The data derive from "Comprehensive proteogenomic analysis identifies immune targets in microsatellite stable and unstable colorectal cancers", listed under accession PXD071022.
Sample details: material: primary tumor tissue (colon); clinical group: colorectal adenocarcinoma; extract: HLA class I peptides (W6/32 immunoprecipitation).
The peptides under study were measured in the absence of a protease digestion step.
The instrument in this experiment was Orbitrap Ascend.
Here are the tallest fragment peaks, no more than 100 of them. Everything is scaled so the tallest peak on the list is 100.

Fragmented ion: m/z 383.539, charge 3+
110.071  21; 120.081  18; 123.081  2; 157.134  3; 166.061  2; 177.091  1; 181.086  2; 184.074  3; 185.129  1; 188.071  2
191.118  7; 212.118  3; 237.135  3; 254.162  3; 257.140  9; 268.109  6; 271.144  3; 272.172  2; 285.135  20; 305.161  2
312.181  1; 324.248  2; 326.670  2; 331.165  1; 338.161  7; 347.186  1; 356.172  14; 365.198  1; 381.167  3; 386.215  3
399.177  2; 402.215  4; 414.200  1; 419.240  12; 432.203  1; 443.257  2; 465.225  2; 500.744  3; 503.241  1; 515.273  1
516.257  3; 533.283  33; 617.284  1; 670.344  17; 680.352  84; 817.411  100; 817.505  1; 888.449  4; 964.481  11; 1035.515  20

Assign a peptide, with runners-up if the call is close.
{"IAFHFNPRF": 0.99}

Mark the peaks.
m/z 110.071: immonium H
m/z 120.081: immonium F
m/z 157.134: a_2
m/z 185.129: b_2
m/z 254.162: PR internal
m/z 257.140: FH-CO internal
m/z 285.135: FH internal
m/z 305.161: y_2-NH3
m/z 356.172: AFH internal
m/z 399.177: HFN internal
m/z 402.215: y_3-NH3
m/z 419.240: y_3
m/z 432.203: FHF internal
m/z 503.241: AFHF internal
m/z 515.273: y_4-H2O
m/z 516.257: y_4-NH3
m/z 533.283: y_4
m/z 680.352: y_5
m/z 817.411: y_6
m/z 964.481: y_7
m/z 1035.515: y_8

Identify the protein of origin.
Galectin-9B (LGALS9B, Q3B8N2), residues 58 to 66 (not unique: other genes encoding it, 3).

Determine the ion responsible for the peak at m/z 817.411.
At m/z 817.411: y_6, corresponding to the last 6 residues (HFNPRF), charge 1+.